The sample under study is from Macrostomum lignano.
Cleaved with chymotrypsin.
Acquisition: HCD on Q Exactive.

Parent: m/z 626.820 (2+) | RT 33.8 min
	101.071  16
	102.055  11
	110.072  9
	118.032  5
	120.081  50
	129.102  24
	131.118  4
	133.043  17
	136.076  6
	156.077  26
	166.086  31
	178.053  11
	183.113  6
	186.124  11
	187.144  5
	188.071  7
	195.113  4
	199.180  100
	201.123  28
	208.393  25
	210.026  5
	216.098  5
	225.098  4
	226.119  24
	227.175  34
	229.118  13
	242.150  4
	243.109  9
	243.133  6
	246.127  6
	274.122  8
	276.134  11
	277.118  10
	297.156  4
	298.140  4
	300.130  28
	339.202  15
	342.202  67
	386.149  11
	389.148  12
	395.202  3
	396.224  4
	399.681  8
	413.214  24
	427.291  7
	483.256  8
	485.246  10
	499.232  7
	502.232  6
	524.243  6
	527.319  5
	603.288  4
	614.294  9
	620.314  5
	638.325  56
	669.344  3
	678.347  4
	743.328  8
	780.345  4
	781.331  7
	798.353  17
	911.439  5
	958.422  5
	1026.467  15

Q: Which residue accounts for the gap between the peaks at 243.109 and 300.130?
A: Gap of 57.021 observed, consistent with residue mass 57.021 for glycine (G).

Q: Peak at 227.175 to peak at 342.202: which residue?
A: The match is aspartate (D): gap 115.027, residue mass 115.027.

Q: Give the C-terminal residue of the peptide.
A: It is histidine (H).

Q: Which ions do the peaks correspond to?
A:
156.077	y1
243.109	y2
300.130	y3
413.214	y4
638.325	y6
798.353	y7
399.681	y7 2+
911.439	y8
1026.467	y9
227.175	b2
342.202	b3
225.098	y2-H2O
395.202	y4-H2O
524.243	y5-NH3
620.314	y6-H2O
780.345	y7-H2O
781.331	y7-NH3
199.180	a2
201.123	LD-CO internal
226.119	PQ internal
229.118	LD internal
242.150	QI internal
246.127	IC[+57.0215]-CO internal
274.122	IC[+57.0215] internal
339.202	PQI internal
386.149	C[+57.0215]PQ internal
389.148	DIC[+57.0215] internal
396.224	PQIG internal
483.256	PQIGS internal
499.232	IC[+57.0215]PQ internal
502.232	LDIC[+57.0215] internal
101.071	imm Q
110.072	imm H
133.043	imm C(cam)

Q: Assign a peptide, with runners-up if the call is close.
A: ILDIC[+57.0215]PQIGSH
Confidence: confident

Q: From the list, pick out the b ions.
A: b2 and b3.

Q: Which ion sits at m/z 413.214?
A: The m/z 413.214 peak is y4, meaning the last 4 residues (IGSH), charge 1+.

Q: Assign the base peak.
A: m/z 199.180 corresponds to a2, i.e. the first 2 residues (IL), charge 1+, minus CO.